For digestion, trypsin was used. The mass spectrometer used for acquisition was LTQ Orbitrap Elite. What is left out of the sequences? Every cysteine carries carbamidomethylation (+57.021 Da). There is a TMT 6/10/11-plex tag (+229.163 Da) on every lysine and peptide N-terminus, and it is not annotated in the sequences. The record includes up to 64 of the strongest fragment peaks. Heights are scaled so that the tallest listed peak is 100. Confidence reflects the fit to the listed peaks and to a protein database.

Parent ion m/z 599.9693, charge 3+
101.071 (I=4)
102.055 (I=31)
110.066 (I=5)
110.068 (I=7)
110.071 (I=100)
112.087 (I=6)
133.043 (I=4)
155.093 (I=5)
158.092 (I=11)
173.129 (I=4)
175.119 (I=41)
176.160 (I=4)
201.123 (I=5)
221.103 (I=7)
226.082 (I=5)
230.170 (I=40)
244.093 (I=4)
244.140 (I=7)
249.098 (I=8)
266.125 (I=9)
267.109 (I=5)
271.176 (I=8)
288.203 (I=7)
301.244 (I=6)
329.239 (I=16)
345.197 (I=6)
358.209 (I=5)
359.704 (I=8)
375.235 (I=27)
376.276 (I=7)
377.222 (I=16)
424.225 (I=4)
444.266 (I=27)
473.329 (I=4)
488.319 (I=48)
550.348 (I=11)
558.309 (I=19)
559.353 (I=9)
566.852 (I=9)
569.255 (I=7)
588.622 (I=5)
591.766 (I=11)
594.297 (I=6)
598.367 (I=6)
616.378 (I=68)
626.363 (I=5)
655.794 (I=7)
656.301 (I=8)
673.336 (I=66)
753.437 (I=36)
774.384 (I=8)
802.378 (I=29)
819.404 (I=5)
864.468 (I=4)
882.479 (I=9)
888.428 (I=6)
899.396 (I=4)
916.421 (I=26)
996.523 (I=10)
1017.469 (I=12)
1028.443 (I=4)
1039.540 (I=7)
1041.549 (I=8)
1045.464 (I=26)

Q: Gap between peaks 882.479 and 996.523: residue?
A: The peaks are 114.044 apart, matching asparagine (N) with residue mass 114.043.

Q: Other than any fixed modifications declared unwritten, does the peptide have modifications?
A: Nope.

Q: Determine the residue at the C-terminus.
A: R (arginine).

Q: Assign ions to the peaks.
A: 175.12: y1; 288.20: y2; 375.24: y3; 488.32: y4; 616.38: y5; 753.44: y6; 377.22: y6(2+); 882.48: y7; 996.52: y8; 329.24: b1; 444.27: b2; 558.31: b3; 673.34: b4; 802.38: b5; 916.42: b6; 1045.46: b7; 591.77: b8(2+); 655.79: b9(2+); 158.09: y1-NH3; 271.18: y2-NH3; 358.21: y3-NH3; 598.37: y5-H2O; 864.47: y7-H2O; 899.40: b6-NH3; 1028.44: b7-NH3; 301.24: a1; 774.38: a5; 888.43: a6; 1017.47: a7; 594.30: parent-NH3(3+); 173.13: int(LS-CO); 201.12: int(LS); 226.08: int(EN-H2O); 244.09: int(EN); 249.10: int(EH-H2O); 266.13: int(HQ); 267.11: int(EH); 101.07: Imm-Q; 102.06: Imm-E; 110.07: Imm-H; 112.09: Imm-R-NH3; 230.17: intact tag; 656.30: b9(2+) isotope

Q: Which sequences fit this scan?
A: {"VDNDENEHQLSLR": "99%"}